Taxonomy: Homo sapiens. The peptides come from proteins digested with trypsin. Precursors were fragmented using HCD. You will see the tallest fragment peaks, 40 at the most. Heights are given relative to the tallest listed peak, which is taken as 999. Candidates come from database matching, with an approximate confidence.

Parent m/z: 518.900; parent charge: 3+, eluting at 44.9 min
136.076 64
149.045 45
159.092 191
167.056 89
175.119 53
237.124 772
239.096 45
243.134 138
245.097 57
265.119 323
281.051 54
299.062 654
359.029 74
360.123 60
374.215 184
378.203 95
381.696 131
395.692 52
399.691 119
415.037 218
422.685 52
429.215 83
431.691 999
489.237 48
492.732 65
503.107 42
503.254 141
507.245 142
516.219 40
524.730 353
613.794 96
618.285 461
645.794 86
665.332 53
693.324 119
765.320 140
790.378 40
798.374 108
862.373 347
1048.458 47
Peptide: TYLEWPM[Oxidation]DEAQR
Conf.: confident
Other candidates: none found
Elemental formula: C68H99N17O23S | Matched intensity: 80% | Backbone bonds with an ion: 9 of 11 | Source protein: Toll-like receptor 2 (TLR2, O60603) | Measured neutral mass: 1553.678 Da | Order not shown by the fragments: T1-Y2, A10-Q11
Annotation:
* 136.076 = Y immonium
* 159.092 = W immonium
* 175.119 = y1
* 237.124 = a2
* 243.134 = int LE
* 245.097 = int PM[Oxidation]
* 265.119 = b2
* 360.123 = int PM[Oxidation]D
* 374.215 = y3
* 378.203 = b3
* 399.691 = y7-CH4SO(2+)
* 422.685 = y7-H2O(2+)
* 429.215 = int LEW
* 431.691 = y7(2+)
* 489.237 = b4-H2O
* 492.732 = y8-CH4SO(2+)
* 503.254 = y4
* 507.245 = b4
* 516.219 = y8-NH3(2+)
* 524.730 = y8(2+)
* 613.794 = y10-CH4SO(2+)
* 618.285 = y5
* 645.794 = y10(2+)
* 665.332 = a5
* 693.324 = b5
* 765.320 = y6
* 790.378 = b6
* 798.374 = y7-CH4SO
* 862.373 = y7
* 1048.458 = y8